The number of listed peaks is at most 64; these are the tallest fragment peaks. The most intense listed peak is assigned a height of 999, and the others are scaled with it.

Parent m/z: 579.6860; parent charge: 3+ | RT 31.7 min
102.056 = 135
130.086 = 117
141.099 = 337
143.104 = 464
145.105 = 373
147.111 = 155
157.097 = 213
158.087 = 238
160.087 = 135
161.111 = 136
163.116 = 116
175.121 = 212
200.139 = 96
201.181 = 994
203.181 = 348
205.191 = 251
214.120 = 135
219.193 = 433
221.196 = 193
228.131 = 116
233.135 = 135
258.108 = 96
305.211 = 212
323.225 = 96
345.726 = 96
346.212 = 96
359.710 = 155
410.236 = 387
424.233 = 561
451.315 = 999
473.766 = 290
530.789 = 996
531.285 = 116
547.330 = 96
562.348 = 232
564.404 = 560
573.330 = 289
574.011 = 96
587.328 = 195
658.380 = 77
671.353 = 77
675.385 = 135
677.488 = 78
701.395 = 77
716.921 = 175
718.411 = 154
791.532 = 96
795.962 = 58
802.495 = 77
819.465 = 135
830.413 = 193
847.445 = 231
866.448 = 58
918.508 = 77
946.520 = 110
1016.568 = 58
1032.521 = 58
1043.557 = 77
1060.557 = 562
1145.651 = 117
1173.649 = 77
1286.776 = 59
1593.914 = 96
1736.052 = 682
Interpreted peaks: imm E at 102.056; cleaved tag at 305.211; b3^2 at 359.710; b4^2 at 424.233; y1 at 451.315; b5^2 at 473.766; b6^2 at 530.789; y2 at 564.404; b2-NH3 at 573.330; parent-NH3^3 at 574.011; b7^2 at 587.328; y3 at 677.488; b3-NH3 at 701.395; b3 at 718.411; y4 at 791.532; a4 at 819.465; b4 at 847.445; b5 at 946.520; b6-NH3 at 1043.557; b6 at 1060.557; a7 at 1145.651; b7 at 1173.649
Best candidate: (itraq8)-REQEVNILK(itraq8) (99%)
Mods: an iTRAQ 8-plex tag on the N-terminus and an iTRAQ 8-plex tag on K9
Calculated mass: 1736.0406 Da
Cleavages seen: 6 of 8
Measured neutral mass: 1736.036 Da
Stretches of unproven order: R1-Q3

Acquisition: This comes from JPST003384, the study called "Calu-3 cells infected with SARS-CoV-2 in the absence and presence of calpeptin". Sampled organism(s): Homo sapiens. Sample conditions: strain: Calu-3; material: cells. Digest: trypsin. Instrument used: TripleTOF 5600.